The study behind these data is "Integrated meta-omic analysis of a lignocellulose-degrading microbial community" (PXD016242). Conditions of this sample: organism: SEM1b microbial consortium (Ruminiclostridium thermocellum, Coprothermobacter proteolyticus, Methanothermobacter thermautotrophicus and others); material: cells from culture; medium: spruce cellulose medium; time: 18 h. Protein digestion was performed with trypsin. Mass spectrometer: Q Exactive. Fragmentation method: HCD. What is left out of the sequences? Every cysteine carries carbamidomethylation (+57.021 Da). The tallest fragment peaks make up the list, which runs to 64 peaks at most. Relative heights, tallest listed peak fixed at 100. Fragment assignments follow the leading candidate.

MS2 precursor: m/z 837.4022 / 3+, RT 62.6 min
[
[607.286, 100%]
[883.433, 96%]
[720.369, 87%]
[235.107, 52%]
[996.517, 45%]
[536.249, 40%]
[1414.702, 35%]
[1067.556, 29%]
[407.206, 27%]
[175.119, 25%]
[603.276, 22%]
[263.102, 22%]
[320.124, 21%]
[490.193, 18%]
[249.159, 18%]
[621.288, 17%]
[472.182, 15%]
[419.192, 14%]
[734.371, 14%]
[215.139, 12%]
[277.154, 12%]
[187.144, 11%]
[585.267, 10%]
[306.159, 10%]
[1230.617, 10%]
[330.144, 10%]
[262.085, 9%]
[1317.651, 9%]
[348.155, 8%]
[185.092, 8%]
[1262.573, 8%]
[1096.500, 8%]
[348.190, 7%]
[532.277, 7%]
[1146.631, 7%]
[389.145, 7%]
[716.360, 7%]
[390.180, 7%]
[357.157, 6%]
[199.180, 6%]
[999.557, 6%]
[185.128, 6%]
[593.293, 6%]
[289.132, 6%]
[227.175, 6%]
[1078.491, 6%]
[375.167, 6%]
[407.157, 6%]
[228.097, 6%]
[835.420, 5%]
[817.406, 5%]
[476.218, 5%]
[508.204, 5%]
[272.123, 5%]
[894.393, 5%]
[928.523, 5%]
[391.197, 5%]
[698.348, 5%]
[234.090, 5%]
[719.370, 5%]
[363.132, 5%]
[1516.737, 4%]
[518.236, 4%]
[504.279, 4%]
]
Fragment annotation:
m/z 175.119: y1 +R
m/z 306.159: y2 +M
m/z 407.206: y3 +T
m/z 536.249: y4 +E
m/z 607.286: y5 +A
m/z 720.369: y6 +I
m/z 883.433: y7 +Y
m/z 996.517: y8 +L
m/z 1067.556: y9 +A
m/z 1230.617: y10 +Y
m/z 1317.651: y11 +S
m/z 1414.702: y12 +P
m/z 263.102: b2 +DF
m/z 320.124: b3 +G
m/z 407.157: b4 +S
m/z 508.204: b5 +T
m/z 621.288: b6 +I
m/z 734.371: b7 +L
m/z 835.420: b8 +T
m/z 1096.500: b10 +CT
m/z 289.132: y2-NH3
m/z 390.180: y3-NH3
m/z 518.236: y4-H2O
m/z 389.145: b4-H2O
m/z 490.193: b5-H2O
m/z 603.276: b6-H2O
m/z 716.360: b7-H2O
m/z 817.406: b8-H2O
m/z 1078.491: b10-H2O
m/z 1262.573: b12-H2O
m/z 235.107: a2
m/z 593.293: a6
m/z 185.092: int PS
m/z 185.128: int AL
m/z 187.144: int TI-CO
m/z 199.180: int IL-CO
m/z 215.139: int TI
m/z 227.175: int IL
m/z 234.090: int TC-CO
m/z 249.159: int LY-CO
m/z 262.085: int TC
m/z 277.154: int LY
m/z 330.144: int PSY-H2O
m/z 348.155: int PSY
m/z 348.190: int YAL
m/z 357.157: int LTC-H2O
m/z 363.132: int TCT
m/z 375.167: int LTC
m/z 419.192: int PSYA
m/z 476.218: int LTCT
m/z 532.277: int PSYAL
What it could be: {"DFGSTILTCTPSYALYIAETMR": "99%"}
Mods: only the fixed ones
Chemical formula: C111H172N26O36S2
Explained intensity: 92%
Cleavages seen: 19 of 21
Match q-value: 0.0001